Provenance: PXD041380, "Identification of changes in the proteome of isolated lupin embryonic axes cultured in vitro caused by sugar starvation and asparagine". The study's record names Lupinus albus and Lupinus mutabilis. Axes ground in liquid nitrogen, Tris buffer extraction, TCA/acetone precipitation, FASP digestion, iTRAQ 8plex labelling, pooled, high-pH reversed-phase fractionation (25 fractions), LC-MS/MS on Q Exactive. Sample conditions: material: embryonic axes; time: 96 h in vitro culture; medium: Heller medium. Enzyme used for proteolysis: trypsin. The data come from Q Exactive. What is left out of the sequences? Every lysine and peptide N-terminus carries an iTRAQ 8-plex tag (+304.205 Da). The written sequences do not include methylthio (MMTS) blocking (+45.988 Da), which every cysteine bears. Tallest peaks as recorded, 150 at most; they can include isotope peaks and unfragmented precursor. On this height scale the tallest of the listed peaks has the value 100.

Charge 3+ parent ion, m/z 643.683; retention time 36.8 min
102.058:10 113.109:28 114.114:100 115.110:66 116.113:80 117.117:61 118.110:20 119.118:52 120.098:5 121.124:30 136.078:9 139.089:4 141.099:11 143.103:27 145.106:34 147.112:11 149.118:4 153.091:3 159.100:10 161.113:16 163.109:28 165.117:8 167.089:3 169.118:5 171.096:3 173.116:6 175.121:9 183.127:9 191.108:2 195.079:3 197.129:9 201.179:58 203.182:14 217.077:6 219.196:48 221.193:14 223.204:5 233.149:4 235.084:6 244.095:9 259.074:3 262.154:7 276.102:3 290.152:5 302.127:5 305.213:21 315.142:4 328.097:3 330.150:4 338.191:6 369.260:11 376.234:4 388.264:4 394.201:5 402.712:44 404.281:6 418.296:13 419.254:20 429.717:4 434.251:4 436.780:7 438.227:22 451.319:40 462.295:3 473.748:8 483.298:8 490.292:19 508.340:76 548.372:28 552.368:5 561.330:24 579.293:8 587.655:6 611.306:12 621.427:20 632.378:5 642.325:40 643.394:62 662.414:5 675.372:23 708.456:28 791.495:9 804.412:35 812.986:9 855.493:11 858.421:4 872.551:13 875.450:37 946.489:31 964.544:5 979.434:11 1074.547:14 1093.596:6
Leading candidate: NAANEAAQM[+15.9949]SIGK
Probability: 99%
Elemental formula: C66[13C]14H137N23[15N]2O27S
Theoretical neutral mass: 1928.0247 Da
Explained intensity: 50%
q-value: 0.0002
Source protein: Eukaryotic translation initiation factor 4E-1 (Lalb_Chr18g0055081, A0A6A4NZH5)
Location: 186-198
Stretches of unproven order: none
Annotated peaks: 451.319 [y1]; 508.340 [y2]; 621.427 [y3]; 708.456 [y4]; 855.493 [y5]; 419.254 [b1]; 490.292 [b2]; 561.330 [b3]; 675.372 [b4]; 804.412 [b5]; 875.450 [b6]; 946.489 [b7]; 1074.547 [b8]; 791.495 [y5-CH4SO]; 858.421 [b6-NH3]; 462.295 [a2]; 305.213 [whole tag]; 113.109 [tag reporter]; 114.114 [tag reporter]; 115.110 [tag reporter]; 116.113 [tag reporter]; 117.117 [tag reporter]; 118.110 [tag reporter]; 119.118 [tag reporter]